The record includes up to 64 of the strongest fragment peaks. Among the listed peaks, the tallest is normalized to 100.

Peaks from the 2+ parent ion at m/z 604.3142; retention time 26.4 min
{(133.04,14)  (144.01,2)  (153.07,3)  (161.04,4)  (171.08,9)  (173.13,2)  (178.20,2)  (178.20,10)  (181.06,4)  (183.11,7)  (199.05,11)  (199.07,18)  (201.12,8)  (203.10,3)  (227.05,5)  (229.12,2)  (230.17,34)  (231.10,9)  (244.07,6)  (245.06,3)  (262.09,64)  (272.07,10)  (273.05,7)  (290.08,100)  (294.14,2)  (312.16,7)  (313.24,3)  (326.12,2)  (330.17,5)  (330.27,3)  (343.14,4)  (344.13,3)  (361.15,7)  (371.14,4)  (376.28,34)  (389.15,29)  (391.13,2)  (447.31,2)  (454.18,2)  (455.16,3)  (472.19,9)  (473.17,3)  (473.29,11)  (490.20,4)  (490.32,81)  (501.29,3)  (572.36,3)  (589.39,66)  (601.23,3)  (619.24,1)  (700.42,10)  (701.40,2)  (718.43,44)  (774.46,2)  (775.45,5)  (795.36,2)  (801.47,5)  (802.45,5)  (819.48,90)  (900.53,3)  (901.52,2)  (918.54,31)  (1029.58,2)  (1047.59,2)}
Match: C[+57.0215]EVTEVNK[+229.1629]
Probability: 0.99
Modified residues: carbamidomethylation on C1 and a TMT 6/10/11-plex tag on K8
Calculated monoisotopic mass: 1206.6117 Da
Precursor mass error: +1.8 ppm
Share of listed intensity explained: 85%
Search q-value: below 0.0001
Source protein: Activator of 90 kDa heat shock protein ATPase homolog 1 (Ahsa1, Q8BK64)
Residues: 56-63
Organism: Mus musculus
Measured neutral mass: 1206.614 Da
Stretches of unproven order: none
Explained peaks: 133.04 (a1) | 173.13 (internal VT-CO) | 183.11 (internal VT-H2O) | 201.12 (internal VT) | 203.10 (internal TE-CO) | 229.12 (internal EV) | 230.17 (whole tag) | 231.10 (internal TE) | 262.09 (a2) | 272.07 (b2-H2O) | 290.08 (b2) | 312.16 (internal EVT-H2O) | 330.17 (internal EVT) | 361.15 (a3) | 371.14 (b3-H2O) | 376.28 (y1) | 389.15 (b3) | 472.19 (b4-H2O) | 473.29 (y2-NH3) | 490.20 (b4) | 490.32 (y2) | 572.36 (y3-NH3) | 589.39 (y3) | 601.23 (b5-H2O) | 619.24 (b5) | 700.42 (y4-H2O) | 701.40 (y4-NH3) | 718.43 (y4) | 801.47 (y5-H2O) | 802.45 (y5-NH3) | 819.48 (y5) | 900.53 (y6-H2O) | 901.52 (y6-NH3) | 918.54 (y6) | 1029.58 (y7-H2O) | 1047.59 (y7)

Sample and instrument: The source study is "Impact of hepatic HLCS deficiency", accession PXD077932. The sample comes from Mus musculus. Conditions of this sample: run type: fraction series; material: liver; genotype: Hlcs floxed; time: 24 h fasted; tmt mix: eGFP-injected control and iCre-injected Hlcs liver knockout; fraction: 15. Peptides were produced with trypsin as the protease. The instrument in this experiment was Orbitrap Fusion Lumos; ions were fragmented by HCD.